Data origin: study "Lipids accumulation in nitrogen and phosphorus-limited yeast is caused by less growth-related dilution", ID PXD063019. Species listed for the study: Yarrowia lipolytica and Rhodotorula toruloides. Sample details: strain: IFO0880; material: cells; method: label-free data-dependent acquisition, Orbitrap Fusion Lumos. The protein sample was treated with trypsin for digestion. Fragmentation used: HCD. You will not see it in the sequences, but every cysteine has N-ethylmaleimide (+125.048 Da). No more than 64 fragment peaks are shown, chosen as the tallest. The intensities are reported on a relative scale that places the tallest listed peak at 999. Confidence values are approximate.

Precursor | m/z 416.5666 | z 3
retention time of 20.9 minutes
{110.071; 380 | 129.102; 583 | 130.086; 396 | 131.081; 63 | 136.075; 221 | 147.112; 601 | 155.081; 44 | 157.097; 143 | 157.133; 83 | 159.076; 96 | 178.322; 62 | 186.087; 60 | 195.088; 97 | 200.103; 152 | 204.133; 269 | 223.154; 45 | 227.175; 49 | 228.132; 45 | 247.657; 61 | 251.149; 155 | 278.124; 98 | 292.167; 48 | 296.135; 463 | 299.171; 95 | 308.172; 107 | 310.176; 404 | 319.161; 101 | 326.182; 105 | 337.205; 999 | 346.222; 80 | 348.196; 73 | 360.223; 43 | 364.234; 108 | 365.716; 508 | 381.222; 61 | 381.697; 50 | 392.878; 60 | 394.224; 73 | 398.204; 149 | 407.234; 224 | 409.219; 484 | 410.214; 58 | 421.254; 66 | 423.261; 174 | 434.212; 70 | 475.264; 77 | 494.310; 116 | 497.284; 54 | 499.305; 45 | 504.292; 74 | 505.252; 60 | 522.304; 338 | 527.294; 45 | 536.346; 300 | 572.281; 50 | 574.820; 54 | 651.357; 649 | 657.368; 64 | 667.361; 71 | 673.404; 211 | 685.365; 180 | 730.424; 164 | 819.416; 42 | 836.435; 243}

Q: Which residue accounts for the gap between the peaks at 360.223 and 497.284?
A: The two peaks differ by 137.061; this matches histidine (H), residue mass 137.059.

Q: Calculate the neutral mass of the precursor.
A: 1246.678 Da, calculated as (m/z − 1.00728) × 3.

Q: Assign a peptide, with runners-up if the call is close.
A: VGAALGQPGHAAAK, very strong

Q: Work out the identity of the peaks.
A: 147.112 y1; 360.223 y4; 497.284 y5; 651.357 y7; 326.182 y7++; 836.435 y9; 475.264 y10++; 574.820 y13++; 157.097 b2; 228.132 b3; 299.171 b4; 130.086 y1-NH3; 381.697 y8-NH3++; 819.416 y9-NH3; 410.214 y9-NH3++; 129.102 a2; 200.103 int(GAA); 434.212 int(PGHAA); 505.252 int(PGHAAA); 110.071 immonium H

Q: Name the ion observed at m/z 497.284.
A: At m/z 497.284: y5, corresponding to the last 5 residues (HAAAK), charge 1+.

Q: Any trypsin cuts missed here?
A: Missed sites: 0.

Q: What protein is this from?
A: HECT-type E3 ubiquitin transferase (FGENESH: predicted gene_6.181, A0A0K3CEP6, Rhodotorula toruloides), residues 2929 to 2942.

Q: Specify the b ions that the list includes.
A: b2, b3 and b4.